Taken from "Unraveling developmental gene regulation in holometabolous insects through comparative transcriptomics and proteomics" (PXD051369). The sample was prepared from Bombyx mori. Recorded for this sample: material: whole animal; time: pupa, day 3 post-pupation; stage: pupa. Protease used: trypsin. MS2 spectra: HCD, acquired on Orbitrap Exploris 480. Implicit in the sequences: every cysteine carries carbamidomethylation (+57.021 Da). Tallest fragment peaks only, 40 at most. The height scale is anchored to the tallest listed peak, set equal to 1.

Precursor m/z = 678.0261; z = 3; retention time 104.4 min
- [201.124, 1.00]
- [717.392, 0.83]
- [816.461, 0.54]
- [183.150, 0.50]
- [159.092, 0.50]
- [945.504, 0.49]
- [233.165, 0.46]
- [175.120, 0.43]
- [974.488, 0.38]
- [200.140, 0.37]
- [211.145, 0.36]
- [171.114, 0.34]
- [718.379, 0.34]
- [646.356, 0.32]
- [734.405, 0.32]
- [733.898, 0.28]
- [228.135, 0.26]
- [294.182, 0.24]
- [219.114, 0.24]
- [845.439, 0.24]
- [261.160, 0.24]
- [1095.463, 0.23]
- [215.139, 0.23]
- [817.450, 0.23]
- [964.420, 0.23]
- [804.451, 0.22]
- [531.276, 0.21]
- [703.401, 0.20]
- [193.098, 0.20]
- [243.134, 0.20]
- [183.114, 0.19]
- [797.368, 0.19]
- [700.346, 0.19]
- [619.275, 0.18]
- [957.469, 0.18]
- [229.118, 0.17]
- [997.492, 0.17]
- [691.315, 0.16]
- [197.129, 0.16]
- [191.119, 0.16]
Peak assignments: {"y5": 646.356, "y6": 717.392, "y7": 816.461, "y8": 945.504, "b1": 171.114, "b7": 845.439, "b8": 974.488, "b8-NH3": 957.469, "a7": 817.450}
Best hit: (+42.01)-KLAFVEDELEVAEDRVK, very low